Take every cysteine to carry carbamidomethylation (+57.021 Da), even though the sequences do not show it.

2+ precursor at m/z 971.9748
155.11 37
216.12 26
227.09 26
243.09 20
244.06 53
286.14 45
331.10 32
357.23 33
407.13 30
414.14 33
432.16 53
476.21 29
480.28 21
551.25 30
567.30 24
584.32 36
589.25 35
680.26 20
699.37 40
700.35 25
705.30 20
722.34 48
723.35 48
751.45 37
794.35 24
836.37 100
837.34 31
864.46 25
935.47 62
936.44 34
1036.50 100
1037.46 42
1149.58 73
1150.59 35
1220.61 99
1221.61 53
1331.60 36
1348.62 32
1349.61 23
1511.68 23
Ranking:
1. TSQDYQALTVHDNLAMK(+8) - 99%
Modifications: a heavy SILAC label on K17
Chemical formula: C76[13C]6H131N21[15N]2O29S
Error: +0.2 ppm
Protein: Condensin complex subunit 3 (NCAPG, Q9BPX3)
Observed mass: 1941.935 Da
Residues the ladder does not order: T1-D4, N13-L14
Annotation: 155.11 -> y1+, 286.14 -> y2+, 357.23 -> y3+, 414.14 -> b4-H2O+, 432.16 -> b4+, 567.30 -> y5-NH3+ or a5+, 584.32 -> y5+, 680.26 -> b12++, 699.37 -> y6+, 705.30 -> b6-H2O+, 794.35 -> b7+, 836.37 -> y7+, 837.34 -> y7+ iso1, 935.47 -> y8+, 936.44 -> y8+ iso1, 1036.50 -> y9+, 1037.46 -> y9+ iso1, 1149.58 -> y10+, 1150.59 -> y10+ iso1, 1220.61 -> y11+, 1221.61 -> y11+ iso1, 1348.62 -> y12+, 1349.61 -> y12+ iso1, 1511.68 -> y13+

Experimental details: Taxon: Homo sapiens. The data come from Orbitrap Fusion. Expect fragment mass errors of up to 0.5 m/z.